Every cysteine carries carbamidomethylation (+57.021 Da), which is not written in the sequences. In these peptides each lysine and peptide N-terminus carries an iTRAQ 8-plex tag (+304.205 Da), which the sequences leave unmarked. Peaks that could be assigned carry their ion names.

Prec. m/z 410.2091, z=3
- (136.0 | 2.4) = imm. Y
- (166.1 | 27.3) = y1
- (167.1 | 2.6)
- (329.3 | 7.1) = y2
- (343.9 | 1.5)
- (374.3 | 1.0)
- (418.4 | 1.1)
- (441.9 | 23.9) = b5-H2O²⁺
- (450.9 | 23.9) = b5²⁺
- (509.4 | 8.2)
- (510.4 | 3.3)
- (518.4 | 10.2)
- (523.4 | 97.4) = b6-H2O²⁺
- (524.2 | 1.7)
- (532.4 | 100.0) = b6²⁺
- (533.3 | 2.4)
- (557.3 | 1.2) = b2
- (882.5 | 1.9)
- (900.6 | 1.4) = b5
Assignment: HDELTYF, 0.99
Modifications: only the fixed ones | Elemental formula: C50[13C]7H81N12[15N]O17 | Theoretical neutral mass: 1227.6079 Da | Bond coverage: 3 of 6 | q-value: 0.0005 | Source protein: Cystatin-B (Cstb, P01041) | Neutral mass: 1227.605 Da | Residues whose order the peaks leave open: H1-D2, E3-T5

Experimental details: This one is from Rattus rattus. Recorded for this sample: material: INS-1E insulinoma cells; strain: INS-1E. Digestion of the proteins employed trypsin. Instrument used: LTQ Orbitrap Velos. Fragmentation used: CID. Fragments were measured at unit resolution, so match them within 0.5 m/z.